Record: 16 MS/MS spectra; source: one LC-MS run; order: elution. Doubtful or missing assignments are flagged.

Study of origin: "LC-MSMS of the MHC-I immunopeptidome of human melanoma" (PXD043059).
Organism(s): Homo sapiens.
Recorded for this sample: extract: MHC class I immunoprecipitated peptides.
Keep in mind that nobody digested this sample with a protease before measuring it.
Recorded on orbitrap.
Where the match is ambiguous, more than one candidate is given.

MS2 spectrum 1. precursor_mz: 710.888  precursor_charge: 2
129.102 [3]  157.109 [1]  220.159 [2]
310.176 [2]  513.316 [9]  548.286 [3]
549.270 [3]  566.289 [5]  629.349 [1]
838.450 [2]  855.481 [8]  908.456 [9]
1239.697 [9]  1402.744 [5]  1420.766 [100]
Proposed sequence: RLKDRADQQKY
Reliability: high
Matched intensity: 92%
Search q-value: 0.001
Order not fixed by the main ion series: R1-D4, R5-D7
Annotated peaks:
310.18 → y_2+
513.32 → b_4+
548.29 → y_4-H2O+
549.27 → y_4-NH3+
566.29 → y_4+
838.45 → b_7-NH3+
855.48 → b_7+
908.46 → y_7+
1239.70 → b_10+
1420.77 → parent+

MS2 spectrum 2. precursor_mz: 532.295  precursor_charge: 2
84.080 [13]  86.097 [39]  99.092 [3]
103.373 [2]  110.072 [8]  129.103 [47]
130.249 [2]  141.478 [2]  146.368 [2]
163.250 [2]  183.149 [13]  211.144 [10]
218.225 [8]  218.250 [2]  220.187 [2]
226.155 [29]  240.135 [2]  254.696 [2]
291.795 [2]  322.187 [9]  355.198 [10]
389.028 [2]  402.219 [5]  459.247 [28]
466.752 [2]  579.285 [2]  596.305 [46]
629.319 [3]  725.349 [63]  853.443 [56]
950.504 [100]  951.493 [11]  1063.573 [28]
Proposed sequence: IPKEHHRF
Reliability: very high
Matched intensity: 78%
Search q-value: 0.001
Order not fixed by the main ion series: R7-F8
Annotated peaks:
84.08 → immonium K-NH3
86.10 → immonium L/I
110.07 → immonium H
183.15 → a_2+
211.14 → b_2+
226.16 → int(PK)
322.19 → y_2+
355.20 → int(PKE)
459.25 → y_3+
466.75 → y_7-H2O++
579.29 → y_4-NH3+
596.31 → y_4+
629.32 → int(PKEHH)
725.35 → y_5+
853.44 → y_6+
950.50 → y_7+

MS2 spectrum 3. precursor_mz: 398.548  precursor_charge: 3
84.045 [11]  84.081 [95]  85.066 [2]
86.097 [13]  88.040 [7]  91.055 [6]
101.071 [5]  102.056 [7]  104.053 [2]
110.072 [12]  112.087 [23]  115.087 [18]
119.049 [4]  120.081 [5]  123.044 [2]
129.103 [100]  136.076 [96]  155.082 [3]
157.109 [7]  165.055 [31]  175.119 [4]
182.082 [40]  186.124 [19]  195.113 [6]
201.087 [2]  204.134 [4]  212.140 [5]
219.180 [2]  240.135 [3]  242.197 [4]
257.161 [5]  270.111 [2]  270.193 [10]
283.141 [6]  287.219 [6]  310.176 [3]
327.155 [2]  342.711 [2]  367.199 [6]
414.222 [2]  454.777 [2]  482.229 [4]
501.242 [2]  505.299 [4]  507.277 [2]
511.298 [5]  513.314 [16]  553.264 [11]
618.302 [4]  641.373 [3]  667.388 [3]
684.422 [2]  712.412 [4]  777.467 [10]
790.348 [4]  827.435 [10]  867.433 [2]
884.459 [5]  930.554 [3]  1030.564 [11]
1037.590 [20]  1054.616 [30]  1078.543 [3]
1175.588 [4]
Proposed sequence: RLKDQADGKY
Reliability: very high
Matched intensity: 50%
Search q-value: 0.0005
Order not fixed by the main ion series: R1-L2, K3-D4
Annotated peaks:
84.05 → immonium Q-NH3
84.08 → immonium K-NH3
86.10 → immonium L/I
88.04 → immonium D
101.07 → immonium Q
112.09 → immonium R-NH3
136.08 → immonium Y
182.08 → y_1+
242.20 → a_2+
257.16 → b_4++
270.19 → b_2+
310.18 → y_2+
367.20 → y_3+
414.22 → b_7++
482.23 → y_4+
513.31 → b_4+
553.26 → y_5+
641.37 → b_5+
712.41 → b_6+
827.44 → b_7+
867.43 → b_8-NH3+
884.46 → b_8+

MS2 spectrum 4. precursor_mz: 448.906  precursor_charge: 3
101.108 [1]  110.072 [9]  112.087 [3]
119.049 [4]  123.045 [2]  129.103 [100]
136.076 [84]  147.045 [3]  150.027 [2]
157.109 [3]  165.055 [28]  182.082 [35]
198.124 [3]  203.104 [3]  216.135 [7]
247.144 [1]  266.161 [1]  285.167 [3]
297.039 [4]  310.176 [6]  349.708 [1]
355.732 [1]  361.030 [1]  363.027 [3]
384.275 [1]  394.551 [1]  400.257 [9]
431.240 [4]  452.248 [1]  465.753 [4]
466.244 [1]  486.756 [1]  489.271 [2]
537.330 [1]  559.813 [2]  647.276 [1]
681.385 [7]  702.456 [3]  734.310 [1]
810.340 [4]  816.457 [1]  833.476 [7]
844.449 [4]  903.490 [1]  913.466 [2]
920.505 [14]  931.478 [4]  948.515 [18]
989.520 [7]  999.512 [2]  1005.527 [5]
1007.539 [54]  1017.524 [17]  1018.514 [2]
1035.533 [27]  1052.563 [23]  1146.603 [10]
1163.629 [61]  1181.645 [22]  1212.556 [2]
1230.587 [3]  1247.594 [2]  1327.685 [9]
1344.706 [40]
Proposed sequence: RIRQSGYSSKY
Reliability: very high
Matched intensity: 60%
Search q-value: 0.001
Order not fixed by the main ion series: R1-G6
Annotated peaks:
101.11 → immonium K
112.09 → immonium R-NH3
136.08 → immonium Y
182.08 → y_1+
198.12 → int(SK-H2O)
216.14 → int(SK)
285.17 → int(RQ)
310.18 → y_2+
349.71 → b_6++
431.24 → b_7++
465.75 → b_8-H2O++
466.24 → b_8-NH3++
537.33 → b_4-NH3+
681.39 → b_6-NH3+
844.45 → b_7-NH3+
920.51 → a_8+
931.48 → b_8-NH3+
948.52 → b_8+
1007.54 → a_9+
1017.52 → b_9-H2O+
1018.51 → b_9-NH3+
1035.53 → b_9+
1146.60 → b_10-NH3+
1163.63 → b_10+
1344.71 → parent+

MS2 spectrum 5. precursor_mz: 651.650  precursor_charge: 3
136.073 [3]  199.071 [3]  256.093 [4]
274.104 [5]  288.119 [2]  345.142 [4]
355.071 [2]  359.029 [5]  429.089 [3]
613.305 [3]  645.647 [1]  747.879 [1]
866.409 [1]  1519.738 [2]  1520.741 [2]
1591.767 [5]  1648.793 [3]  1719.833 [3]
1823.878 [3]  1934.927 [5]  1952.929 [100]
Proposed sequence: (ac)-SSGAASGTGRGRPRGGGPGPGD
Reliability: low
Annotated peaks:
199.07 → b_2-H2O+
256.09 → b_3-H2O+
274.10 → b_3+
288.12 → y_3+
345.14 → b_4+
645.65 → parent-H2O+++
866.41 → y_10+
1519.74 → y_17-H2O+
1520.74 → y_17-NH3+
1591.77 → b_18-NH3+
1648.79 → b_19-NH3+
1719.83 → y_20-NH3+
1823.88 → y_21+
1952.93 → parent+

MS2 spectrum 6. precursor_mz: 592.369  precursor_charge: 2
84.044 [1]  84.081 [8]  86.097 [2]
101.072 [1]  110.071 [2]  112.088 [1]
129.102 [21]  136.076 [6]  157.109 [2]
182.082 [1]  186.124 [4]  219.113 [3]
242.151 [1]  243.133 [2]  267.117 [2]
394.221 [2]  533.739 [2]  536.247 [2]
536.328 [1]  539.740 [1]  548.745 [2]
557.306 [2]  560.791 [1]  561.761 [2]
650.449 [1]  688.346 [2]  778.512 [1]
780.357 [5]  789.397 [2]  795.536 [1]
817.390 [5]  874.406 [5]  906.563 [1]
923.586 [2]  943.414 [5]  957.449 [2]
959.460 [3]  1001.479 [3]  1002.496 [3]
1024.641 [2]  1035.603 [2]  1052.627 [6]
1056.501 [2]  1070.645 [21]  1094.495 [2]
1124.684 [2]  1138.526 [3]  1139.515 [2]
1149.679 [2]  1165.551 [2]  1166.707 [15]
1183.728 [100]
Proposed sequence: unassigned

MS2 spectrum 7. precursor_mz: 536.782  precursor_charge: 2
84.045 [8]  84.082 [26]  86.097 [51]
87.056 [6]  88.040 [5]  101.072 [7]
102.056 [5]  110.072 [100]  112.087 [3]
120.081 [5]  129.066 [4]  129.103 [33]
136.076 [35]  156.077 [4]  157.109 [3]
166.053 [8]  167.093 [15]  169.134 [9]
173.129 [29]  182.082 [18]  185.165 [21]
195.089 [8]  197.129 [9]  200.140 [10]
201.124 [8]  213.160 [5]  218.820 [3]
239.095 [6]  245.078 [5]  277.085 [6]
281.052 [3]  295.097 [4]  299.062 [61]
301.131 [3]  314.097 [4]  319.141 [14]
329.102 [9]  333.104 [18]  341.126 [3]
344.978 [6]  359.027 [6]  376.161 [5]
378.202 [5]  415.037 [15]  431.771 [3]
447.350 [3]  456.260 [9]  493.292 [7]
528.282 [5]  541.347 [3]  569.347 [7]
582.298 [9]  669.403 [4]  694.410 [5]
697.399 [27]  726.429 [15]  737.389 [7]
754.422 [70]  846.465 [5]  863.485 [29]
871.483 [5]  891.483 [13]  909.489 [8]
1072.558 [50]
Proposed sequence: RIGELQGHY
Reliability: very high
Matched intensity: 54%
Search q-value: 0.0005
Order not fixed by the main ion series: R1-E4
Annotated peaks:
84.05 → immonium E-H2O
86.10 → immonium L/I
101.07 → immonium Q
102.06 → immonium E
110.07 → immonium H
112.09 → immonium R-NH3
136.08 → immonium Y
182.08 → y_1+
301.13 → y_2-H2O+
319.14 → y_2+
376.16 → y_3+
456.26 → b_4+
541.35 → a_5+
569.35 → b_5+
669.40 → a_6+
697.40 → b_6+
726.43 → a_7+
737.39 → b_7-NH3+
754.42 → b_7+
863.49 → a_8+
891.48 → b_8+
1072.56 → parent+

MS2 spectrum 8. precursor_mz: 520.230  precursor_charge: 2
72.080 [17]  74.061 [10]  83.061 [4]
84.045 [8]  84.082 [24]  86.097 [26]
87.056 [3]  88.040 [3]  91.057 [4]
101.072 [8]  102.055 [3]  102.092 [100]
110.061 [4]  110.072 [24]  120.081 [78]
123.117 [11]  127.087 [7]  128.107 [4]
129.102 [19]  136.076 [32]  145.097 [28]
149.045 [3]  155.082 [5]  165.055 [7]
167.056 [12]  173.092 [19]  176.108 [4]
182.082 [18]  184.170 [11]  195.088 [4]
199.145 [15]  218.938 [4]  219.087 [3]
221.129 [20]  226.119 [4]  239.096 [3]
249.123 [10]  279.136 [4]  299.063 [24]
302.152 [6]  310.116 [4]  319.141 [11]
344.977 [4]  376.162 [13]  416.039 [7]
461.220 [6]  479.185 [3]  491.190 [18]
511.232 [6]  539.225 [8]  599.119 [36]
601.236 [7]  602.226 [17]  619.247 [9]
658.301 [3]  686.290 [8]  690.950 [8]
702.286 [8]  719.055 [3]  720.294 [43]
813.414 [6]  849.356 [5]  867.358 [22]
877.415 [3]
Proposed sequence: ATFTQDGHY
Reliability: very high
Matched intensity: 51%
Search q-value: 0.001
Order not fixed by the main ion series: A1-T2
Annotated peaks:
74.06 → immonium T
84.05 → immonium Q-NH3
88.04 → immonium D
101.07 → immonium Q
110.07 → immonium H
120.08 → immonium F
136.08 → immonium Y
145.10 → a_2+
155.08 → b_2-H2O+
173.09 → b_2+
182.08 → y_1+
195.09 → int(GH)
221.13 → int(TF-CO)
249.12 → int(TF)
302.15 → b_3-H2O+
310.12 → int(DGH)
319.14 → y_2+
376.16 → y_3+
491.19 → y_4+
601.24 → y_5-H2O+
602.23 → y_5-NH3+
619.25 → y_5+
702.29 → y_6-H2O+
720.29 → y_6+
849.36 → y_7-H2O+
867.36 → y_7+

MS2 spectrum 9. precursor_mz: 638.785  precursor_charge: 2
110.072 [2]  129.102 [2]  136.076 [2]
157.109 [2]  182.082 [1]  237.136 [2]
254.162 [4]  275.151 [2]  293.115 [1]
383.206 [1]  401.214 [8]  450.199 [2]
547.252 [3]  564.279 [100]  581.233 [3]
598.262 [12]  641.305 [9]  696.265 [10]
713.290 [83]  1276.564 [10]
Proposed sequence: RYYDDPREY
Reliability: high
Matched intensity: 90%
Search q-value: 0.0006
Order not fixed by the main ion series: R1-D4, P6-E8
Annotated peaks:
136.08 → immonium Y
182.08 → y_1+
254.16 → int(PR)
293.12 → y_2-H2O+
383.21 → int(PRE)
450.20 → y_3-NH3+
547.25 → y_4-NH3+
564.28 → y_4+
581.23 → b_4-NH3+
598.26 → b_4+
696.27 → b_5-NH3+
713.29 → b_5+
1276.56 → parent+

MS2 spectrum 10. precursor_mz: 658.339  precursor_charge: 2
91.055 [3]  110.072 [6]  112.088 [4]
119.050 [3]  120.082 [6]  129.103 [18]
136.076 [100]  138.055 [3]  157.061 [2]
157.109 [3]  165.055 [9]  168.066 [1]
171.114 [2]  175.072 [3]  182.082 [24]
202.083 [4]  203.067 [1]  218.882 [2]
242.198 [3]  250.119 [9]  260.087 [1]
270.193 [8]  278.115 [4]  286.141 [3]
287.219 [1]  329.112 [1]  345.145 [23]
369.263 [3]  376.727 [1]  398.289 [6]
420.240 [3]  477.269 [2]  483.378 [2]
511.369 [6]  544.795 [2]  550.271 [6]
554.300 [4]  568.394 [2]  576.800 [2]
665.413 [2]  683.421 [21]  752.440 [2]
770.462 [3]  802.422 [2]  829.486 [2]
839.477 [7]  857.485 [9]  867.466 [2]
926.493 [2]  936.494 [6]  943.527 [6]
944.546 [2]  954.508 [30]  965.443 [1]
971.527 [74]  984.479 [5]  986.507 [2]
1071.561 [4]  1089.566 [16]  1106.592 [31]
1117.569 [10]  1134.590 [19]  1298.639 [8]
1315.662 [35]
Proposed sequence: RIKLGDSSNYY
Reliability: very high
Matched intensity: 77%
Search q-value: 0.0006
Order not fixed by the main ion series: R1-I2
Annotated peaks:
112.09 → immonium R-NH3
136.08 → immonium Y
157.06 → int(SS-H2O)
171.11 → int(LG)
175.07 → int(SS)
182.08 → y_1+
202.08 → int(SN)
203.07 → int(DS)
242.20 → a_2+
250.12 → int(NY-CO)
260.09 → int(GDS)
270.19 → b_2+
278.12 → int(NY)
286.14 → int(LGD)
345.15 → y_2+
376.73 → b_7-H2O++
398.29 → b_3+
420.24 → b_8-H2O++
483.38 → a_4+
511.37 → b_4+
568.39 → b_5+
665.41 → b_6-H2O+
683.42 → b_6+
752.44 → b_7-H2O+
829.49 → a_8+
839.48 → b_8-H2O+
857.49 → b_8+
954.51 → b_9-NH3+
971.53 → b_9+
1106.59 → a_10+
1117.57 → b_10-NH3+
1134.59 → b_10+
1315.66 → parent+

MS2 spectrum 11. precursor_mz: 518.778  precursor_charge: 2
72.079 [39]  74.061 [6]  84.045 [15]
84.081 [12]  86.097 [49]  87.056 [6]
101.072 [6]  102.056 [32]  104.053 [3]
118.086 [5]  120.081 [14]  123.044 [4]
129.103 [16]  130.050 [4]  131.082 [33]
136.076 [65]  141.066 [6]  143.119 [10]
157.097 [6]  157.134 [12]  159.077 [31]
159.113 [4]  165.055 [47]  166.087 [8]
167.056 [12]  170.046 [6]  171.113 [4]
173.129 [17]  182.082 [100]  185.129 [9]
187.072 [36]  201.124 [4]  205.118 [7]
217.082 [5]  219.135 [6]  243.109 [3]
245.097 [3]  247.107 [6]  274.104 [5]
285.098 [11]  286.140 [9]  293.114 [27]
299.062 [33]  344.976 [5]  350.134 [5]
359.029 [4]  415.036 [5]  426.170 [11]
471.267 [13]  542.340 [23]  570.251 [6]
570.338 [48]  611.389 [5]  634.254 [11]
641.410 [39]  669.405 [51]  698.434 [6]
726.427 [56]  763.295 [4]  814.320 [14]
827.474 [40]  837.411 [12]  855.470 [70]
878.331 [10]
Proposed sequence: RLNSVVGEY
Reliability: very high
Matched intensity: 67%
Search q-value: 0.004
Order not fixed by the main ion series: R1-S4
Annotated peaks:
72.08 → immonium V
84.05 → immonium E-H2O
86.10 → immonium L/I
87.06 → immonium N
102.06 → immonium E
129.10 → int(VG-CO)
136.08 → immonium Y
157.10 → int(VG)
159.08 → int(GE-CO)
182.08 → y_1+
187.07 → int(GE)
286.14 → int(VGE)
293.11 → y_2-H2O+
350.13 → y_3-H2O+
471.27 → b_4+
542.34 → a_5+
570.34 → b_5+
641.41 → a_6+
669.41 → b_6+
698.43 → a_7+
726.43 → b_7+
827.47 → a_8+
855.47 → b_8+

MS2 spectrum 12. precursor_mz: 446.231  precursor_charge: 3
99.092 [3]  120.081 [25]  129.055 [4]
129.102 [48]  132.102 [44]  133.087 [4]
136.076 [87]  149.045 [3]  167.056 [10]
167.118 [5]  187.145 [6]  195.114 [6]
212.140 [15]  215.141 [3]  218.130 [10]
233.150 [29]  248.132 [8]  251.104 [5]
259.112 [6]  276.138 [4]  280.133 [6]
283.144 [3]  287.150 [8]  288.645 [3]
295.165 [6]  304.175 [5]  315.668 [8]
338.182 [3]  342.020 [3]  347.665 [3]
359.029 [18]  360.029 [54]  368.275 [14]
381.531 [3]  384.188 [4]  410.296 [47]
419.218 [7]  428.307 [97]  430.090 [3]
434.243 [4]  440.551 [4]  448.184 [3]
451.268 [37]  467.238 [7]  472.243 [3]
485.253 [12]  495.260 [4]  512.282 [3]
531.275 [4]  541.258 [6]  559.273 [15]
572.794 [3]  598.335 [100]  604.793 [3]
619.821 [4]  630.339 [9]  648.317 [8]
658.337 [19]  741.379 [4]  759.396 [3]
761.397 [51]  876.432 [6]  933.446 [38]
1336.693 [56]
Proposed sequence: KM(ox)KGDYFRYL
Reliability: very high
Matched intensity: 45%
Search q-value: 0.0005
Order not fixed by the main ion series: none
Annotated peaks:
120.08 → immonium F
132.10 → y_1+
136.08 → immonium Y
212.14 → b_2-CH4SO+
259.11 → b_2-NH3+
276.14 → b_2+
280.13 → b_5-NH3++
288.65 → b_5++
295.17 → y_2+
304.18 → int(FR)
434.24 → y_3-NH3+
440.55 → parent-NH3+++
448.18 → int(M(ox)KGD)
451.27 → y_3+
467.24 → int(YFR)
512.28 → b_5-CH4SO+
531.28 → y_8++
572.79 → y_9-CH4SO++
598.34 → y_4+
604.79 → y_9++
761.40 → y_5+
876.43 → y_6+
933.45 → y_7+

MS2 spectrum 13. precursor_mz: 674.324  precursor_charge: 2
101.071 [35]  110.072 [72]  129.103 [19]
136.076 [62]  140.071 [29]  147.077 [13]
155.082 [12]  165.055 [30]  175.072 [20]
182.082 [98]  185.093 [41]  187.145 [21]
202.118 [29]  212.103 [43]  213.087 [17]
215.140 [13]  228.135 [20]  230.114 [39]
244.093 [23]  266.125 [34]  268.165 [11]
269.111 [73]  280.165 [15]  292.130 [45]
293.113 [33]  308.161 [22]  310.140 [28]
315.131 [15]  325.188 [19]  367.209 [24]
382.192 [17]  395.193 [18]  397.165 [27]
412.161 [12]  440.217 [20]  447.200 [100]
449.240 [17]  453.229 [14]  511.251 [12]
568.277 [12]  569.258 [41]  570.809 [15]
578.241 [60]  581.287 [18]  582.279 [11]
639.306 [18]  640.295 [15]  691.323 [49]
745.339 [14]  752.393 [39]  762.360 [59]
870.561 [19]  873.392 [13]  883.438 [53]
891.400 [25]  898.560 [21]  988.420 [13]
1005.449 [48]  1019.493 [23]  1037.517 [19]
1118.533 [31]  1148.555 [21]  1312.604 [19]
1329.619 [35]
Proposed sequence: QTLNEAIMHQY
Reliability: very high
Matched intensity: 71%
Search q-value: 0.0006
Order not fixed by the main ion series: Q1-T2
Annotated peaks:
101.07 → a_1+
110.07 → immonium H
136.08 → immonium Y
182.08 → y_1+
187.15 → int(TL-CO)
202.12 → a_2+
212.10 → b_2-H2O+
213.09 → b_2-NH3+
215.14 → int(TL)
228.14 → int(LN)
230.11 → b_2+
244.09 → int(NE)
266.13 → int(HQ)
292.13 → y_2-H2O+
293.11 → y_2-NH3+
310.14 → y_2+
315.13 → int(NEA)
325.19 → b_3-H2O+
382.19 → int(IMH)
397.17 → int(MHQ)
440.22 → b_4-NH3+
447.20 → y_3+
453.23 → int(AIMH)
568.28 → b_5-H2O+
569.26 → b_5-NH3+
578.24 → y_4+
639.31 → b_6-H2O+
640.30 → b_6-NH3+
691.32 → y_5+
745.34 → y_6-NH3+
752.39 → b_7-H2O+
762.36 → y_6+
873.39 → y_7-H2O+
883.44 → b_8-H2O+
891.40 → y_7+
988.42 → y_8-NH3+
1005.45 → y_8+
1118.53 → y_9+
1148.56 → b_10-H2O+

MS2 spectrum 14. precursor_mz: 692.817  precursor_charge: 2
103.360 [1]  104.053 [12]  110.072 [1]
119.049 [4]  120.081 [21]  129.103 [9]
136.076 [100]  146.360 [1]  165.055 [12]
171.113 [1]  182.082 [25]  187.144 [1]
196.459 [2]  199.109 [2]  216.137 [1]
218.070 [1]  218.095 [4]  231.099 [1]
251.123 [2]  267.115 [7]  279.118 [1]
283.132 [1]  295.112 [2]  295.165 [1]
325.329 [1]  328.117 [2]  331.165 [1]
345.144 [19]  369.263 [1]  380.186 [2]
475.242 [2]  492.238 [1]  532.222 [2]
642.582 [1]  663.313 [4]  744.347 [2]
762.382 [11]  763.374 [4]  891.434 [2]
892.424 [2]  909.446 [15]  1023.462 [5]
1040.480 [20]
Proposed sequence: KSFEGNVFMYY
Reliability: very high
Matched intensity: 81%
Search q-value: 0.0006
Order not fixed by the main ion series: K1-S2, F3-E4, G5-N6
Annotated peaks:
104.05 → immonium M
120.08 → immonium F
136.08 → immonium Y
182.08 → y_1+
199.11 → b_2-NH3+
216.14 → b_2+
251.12 → int(FM-CO)
267.12 → int(MY-CO)
279.12 → int(FM)
295.11 → int(MY)
345.14 → y_2+
492.24 → b_4+
663.31 → b_6+
762.38 → b_7+
891.43 → b_8-H2O+
892.42 → b_8-NH3+
909.45 → b_8+
1023.46 → b_9-NH3+
1040.48 → b_9+

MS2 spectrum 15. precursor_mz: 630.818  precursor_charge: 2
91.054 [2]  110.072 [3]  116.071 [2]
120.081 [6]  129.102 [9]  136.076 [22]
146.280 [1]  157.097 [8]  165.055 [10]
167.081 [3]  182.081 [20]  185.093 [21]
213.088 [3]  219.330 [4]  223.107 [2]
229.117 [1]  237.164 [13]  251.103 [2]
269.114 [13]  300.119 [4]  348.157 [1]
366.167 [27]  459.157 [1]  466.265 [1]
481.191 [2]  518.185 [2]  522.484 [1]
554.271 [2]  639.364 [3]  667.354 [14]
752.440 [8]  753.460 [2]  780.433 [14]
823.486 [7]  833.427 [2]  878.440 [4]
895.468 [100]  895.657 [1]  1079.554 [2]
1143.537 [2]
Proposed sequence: RFYSLLDPSY
Reliability: very high
Matched intensity: 79%
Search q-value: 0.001
Order not fixed by the main ion series: R1-S4
Annotated peaks:
120.08 → immonium F
136.08 → immonium Y
157.10 → int(PS-CO)
167.08 → int(PS-H2O)
182.08 → y_1+
185.09 → int(PS)
213.09 → int(DP)
229.12 → int(LD)
251.10 → y_2-H2O+
269.11 → y_2+
300.12 → int(DPS)
348.16 → y_3-H2O+
366.17 → y_3+
481.19 → y_4+
554.27 → b_4+
639.36 → a_5+
667.35 → b_5+
780.43 → b_6+
878.44 → b_7-NH3+
895.47 → b_7+
1079.55 → b_9+

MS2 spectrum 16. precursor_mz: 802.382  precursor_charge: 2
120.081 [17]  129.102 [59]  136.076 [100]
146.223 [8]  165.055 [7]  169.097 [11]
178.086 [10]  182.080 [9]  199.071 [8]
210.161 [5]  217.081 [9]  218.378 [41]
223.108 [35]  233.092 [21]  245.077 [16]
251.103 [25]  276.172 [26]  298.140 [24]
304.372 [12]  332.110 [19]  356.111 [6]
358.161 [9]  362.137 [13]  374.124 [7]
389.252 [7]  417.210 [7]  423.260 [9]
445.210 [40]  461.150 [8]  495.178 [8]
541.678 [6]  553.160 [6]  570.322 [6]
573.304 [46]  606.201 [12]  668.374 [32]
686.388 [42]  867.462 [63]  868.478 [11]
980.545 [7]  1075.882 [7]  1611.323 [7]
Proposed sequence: YSEDELPAEFKLY
Reliability: very high
Matched intensity: 62%
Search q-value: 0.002
Order not fixed by the main ion series: Y1-S2, E3-E5, P7-F10, K11-L12
Annotated peaks:
120.08 → immonium F
136.08 → immonium Y
182.08 → y_1+
223.11 → a_2+
233.09 → b_2-H2O+
251.10 → b_2+
298.14 → int(PAE)
332.11 → int(SED)
358.16 → int(DEL)
362.14 → b_3-H2O+
389.25 → int(FKL)
423.26 → y_3+
445.21 → int(PAEF)
461.15 → int(SEDE)
573.30 → int(PAEFK)
606.20 → b_5-H2O+
686.39 → int(PAEFKL)
867.46 → y_7+
980.55 → y_8+